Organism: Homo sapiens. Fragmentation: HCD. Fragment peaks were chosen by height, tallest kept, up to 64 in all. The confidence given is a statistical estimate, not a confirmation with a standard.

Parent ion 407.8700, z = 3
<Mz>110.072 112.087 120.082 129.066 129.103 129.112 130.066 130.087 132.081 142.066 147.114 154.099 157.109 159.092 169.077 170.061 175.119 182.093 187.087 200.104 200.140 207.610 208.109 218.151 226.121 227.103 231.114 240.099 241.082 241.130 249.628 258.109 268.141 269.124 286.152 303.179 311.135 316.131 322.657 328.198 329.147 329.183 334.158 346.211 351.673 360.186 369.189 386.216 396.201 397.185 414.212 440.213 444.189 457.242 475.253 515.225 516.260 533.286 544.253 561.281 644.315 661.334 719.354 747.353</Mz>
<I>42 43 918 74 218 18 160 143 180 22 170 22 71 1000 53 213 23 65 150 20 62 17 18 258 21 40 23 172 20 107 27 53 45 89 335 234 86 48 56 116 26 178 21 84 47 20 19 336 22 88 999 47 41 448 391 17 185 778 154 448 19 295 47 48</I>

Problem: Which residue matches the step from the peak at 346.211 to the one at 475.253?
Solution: The step is 129.042; glutamate (E) has residue mass 129.043 and matches it.

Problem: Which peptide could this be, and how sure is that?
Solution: REQFWEQAK - high

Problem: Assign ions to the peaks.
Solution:
| m/z | ion |
|---|---|
| 112.087 | R-NH3 immonium |
| 120.082 | F immonium |
| 129.103 | y1-H2O |
| 129.112 | a1 |
| 130.087 | y1-NH3 |
| 147.114 | y1 |
| 159.092 | W immonium |
| 200.104 | int(QA) |
| 200.140 | y2-H2O |
| 207.610 | b3++ |
| 218.151 | y2 |
| 240.099 | int(EQ-H2O) |
| 258.109 | int(EQ) |
| 268.141 | b2-H2O |
| 269.124 | b2-NH3 |
| 286.152 | b2 |
| 311.135 | int(EQA-H2O) |
| 316.131 | int(WE) |
| 322.657 | y5-NH3++ |
| 328.198 | y3-H2O |
| 329.147 | int(EQA) |
| 329.183 | y3-NH3 |
| 334.158 | int(FW) |
| 346.211 | y3 |
| 386.216 | a3 |
| 396.201 | b3-H2O |
| 397.185 | b3-NH3 |
| 414.212 | b3 |
| 444.189 | int(WEQ) |
| 457.242 | y4-H2O |
| 475.253 | y4 |
| 515.225 | int(WEQA) |
| 533.286 | a4 |
| 544.253 | b4-NH3 |
| 561.281 | b4 |
| 661.334 | y5 |

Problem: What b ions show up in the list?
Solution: b2, b3 and b4.

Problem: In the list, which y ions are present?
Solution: y1, y2, y3, y4 and y5.

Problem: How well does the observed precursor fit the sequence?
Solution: The theoretical m/z is 407.8719, which gives an error of -4.6 ppm.